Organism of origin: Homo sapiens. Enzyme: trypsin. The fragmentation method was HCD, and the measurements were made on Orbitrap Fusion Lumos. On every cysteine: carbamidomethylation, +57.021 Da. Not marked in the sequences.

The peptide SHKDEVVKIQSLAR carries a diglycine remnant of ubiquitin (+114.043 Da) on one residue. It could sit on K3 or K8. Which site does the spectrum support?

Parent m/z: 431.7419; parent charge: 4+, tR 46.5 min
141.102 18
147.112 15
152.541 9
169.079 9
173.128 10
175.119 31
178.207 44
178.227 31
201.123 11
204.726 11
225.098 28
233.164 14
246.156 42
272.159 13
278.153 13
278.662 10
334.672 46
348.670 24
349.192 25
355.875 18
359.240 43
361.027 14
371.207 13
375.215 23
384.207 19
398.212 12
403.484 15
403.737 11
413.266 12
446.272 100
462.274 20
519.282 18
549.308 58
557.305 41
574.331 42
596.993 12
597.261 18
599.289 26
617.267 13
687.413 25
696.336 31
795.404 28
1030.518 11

Take b_6^2 at 348.670, b_6 at 696.336 and b_7 at 795.404: this evidence fits K8 and not K3. Modified at K8: SHKDEVVK[+114.0429]IQSLAR.

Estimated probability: 0.99
Assignments: y_1 (175.119); y_2 (246.156); y_3 (359.240); y_4 (446.272); y_5 (574.331); y_6 (687.413); b_2 (225.098); b_5 (597.261); b_6 (696.336); b_6^2 (348.670); b_7 (795.404); b_9^3 (384.207); y_5-NH3 (557.305); y_5-H2O^2 (278.662); SL-CO internal (173.128); SL internal (201.123); SLA internal (272.159)